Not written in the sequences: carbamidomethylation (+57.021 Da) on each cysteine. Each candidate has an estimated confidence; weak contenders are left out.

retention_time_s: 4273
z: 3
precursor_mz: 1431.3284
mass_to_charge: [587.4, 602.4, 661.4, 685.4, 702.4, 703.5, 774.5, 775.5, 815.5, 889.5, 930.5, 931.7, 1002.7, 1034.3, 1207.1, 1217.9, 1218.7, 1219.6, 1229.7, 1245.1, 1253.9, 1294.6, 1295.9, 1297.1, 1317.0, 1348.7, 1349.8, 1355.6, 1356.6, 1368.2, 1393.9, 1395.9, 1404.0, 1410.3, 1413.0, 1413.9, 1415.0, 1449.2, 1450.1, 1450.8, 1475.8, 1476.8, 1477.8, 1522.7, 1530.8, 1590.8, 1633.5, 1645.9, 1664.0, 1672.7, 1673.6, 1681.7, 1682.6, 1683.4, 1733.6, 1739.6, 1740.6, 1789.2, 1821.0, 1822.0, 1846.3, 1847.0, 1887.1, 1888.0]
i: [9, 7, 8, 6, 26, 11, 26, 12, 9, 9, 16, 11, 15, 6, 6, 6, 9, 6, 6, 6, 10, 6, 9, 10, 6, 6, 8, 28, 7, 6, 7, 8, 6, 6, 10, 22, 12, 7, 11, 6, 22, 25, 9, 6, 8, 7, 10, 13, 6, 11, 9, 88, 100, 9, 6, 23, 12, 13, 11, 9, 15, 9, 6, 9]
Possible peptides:
* LDPYLNVDPGTMN(+0.98)PFQHGEVFVTEDGAETDLDIGHYER (low)
* LDPYLNVDPGTMNPFQ(+0.98)HGEVFVTEDGAETDLDIGHYER (very low)
Positional isomers that this scan does not fully resolve.
Precursor neutral mass: 4290.963 Da
Fragment ions for the first candidate: 587.4 y4-NH3 | 602.4 b5 | 661.4 y5 | 774.5 y6 | 775.5 y6 isotope | 815.5 b7 | 889.5 y7 | 930.5 b8 | 931.7 b8 isotope | 1002.7 y8 | 1034.3 y18++ | 1218.7 y10 | 1219.6 y10 isotope | 1245.1 y22++ | 1355.6 y36+++ | 1393.9 y37+++ | 1475.8 y13 | 1476.8 y13 isotope | 1590.8 y14 | 1633.5 y29++ | 1645.9 b30++ | 1681.7 y30++ | 1739.6 y31++ | 1789.2 y32++ | 1821.0 y16 | 1822.0 y16 isotope | 1846.3 y33++

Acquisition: organism=Cutibacterium granulosum DSM 20700. Proteins were digested with trypsin. Precursors were fragmented using CID; instrument: Orbitrap Fusion Lumos. Fragments were measured at unit resolution, so match them within 0.5 m/z.